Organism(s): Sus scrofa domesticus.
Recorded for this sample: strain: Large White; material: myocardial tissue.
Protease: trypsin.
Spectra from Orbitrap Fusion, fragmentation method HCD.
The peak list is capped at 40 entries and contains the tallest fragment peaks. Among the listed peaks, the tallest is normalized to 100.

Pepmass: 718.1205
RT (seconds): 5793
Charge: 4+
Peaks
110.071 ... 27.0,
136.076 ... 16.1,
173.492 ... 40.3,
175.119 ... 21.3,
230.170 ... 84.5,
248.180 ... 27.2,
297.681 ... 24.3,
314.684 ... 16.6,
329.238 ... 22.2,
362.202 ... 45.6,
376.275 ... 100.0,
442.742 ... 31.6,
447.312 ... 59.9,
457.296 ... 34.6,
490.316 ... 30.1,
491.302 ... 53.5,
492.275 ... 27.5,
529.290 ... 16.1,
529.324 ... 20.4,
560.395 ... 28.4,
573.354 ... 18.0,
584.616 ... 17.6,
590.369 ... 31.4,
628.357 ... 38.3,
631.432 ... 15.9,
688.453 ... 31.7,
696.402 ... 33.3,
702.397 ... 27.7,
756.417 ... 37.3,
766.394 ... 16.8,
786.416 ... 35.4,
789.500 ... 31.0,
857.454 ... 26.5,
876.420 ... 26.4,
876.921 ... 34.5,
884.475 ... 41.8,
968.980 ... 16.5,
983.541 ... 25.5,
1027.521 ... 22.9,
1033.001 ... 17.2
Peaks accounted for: 376.28 y1 +K(tmt); 491.30 y2 +N(deam); 590.37 y3 +V; 329.24 b1 +(tmt)-V; 457.30 b2 +Q; 297.68 b3 2+ +H; 362.20 b4 2+ +E; 876.42 b13 2+; 584.62 b13 3+; 1033.00 b16 2+ +IAE; 786.42 y12-H2O 2+; 110.07 Imm-H; 230.17 cleaved tag; 876.92 b13 2+ isotope
Match: (tmt)-VQHELDEAEERADIAESQVN(deam)K(tmt)
Match confidence: 0.90
Lower-ranked matches: n/a
Formula: C115[13C]8H199N31[15N]2O45 | Precursor mass error: +0.8 ppm | Intensity explained: 44% | Bonds covered: 9 of 20 | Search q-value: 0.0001 | Precursor neutral mass: 2868.453 Da | Order taken from the database: L5-D13, I14-E16, S17-Q18